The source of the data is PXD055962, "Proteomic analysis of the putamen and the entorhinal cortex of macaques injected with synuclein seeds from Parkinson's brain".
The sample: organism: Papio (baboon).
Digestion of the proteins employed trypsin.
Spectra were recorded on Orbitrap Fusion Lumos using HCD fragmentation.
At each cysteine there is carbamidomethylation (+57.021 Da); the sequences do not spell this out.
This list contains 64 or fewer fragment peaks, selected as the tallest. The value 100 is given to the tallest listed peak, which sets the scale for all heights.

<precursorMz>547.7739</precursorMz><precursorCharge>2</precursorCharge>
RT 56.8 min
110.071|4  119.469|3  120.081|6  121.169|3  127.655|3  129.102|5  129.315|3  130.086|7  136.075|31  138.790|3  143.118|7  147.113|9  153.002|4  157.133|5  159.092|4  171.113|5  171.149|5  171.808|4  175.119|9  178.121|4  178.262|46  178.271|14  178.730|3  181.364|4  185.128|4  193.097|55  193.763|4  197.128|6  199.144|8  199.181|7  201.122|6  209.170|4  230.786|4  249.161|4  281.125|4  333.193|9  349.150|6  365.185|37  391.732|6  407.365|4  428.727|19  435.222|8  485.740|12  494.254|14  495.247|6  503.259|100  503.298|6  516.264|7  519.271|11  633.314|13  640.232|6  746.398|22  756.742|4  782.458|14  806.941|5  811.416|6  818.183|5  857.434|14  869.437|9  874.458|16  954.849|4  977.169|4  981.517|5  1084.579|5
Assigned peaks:
147.113: y1+
333.193: y2+
519.271: y3+
633.314: y4+
746.398: y5+
874.458: y6+
349.150: b3+
129.102: y1-H2O+
130.086: y1-NH3+
857.434: y6-NH3+
193.097: a2+
136.075: imm(Y)
159.092: imm(W)
Top hit: GYQINWWK
Probability correct: 0.99
Modifications: none | Calculated monoisotopic mass: 1093.5345 Da | Error: -1.2 ppm | Explained intensity: 30% | Bond coverage: 6 of 7 | Source protein: Neural cell adhesion molecule L1-like protein (CHL1, A0A096N2A7) | Observed mass: 1093.533 Da | Order not fixed by the main ion series: G1-Y2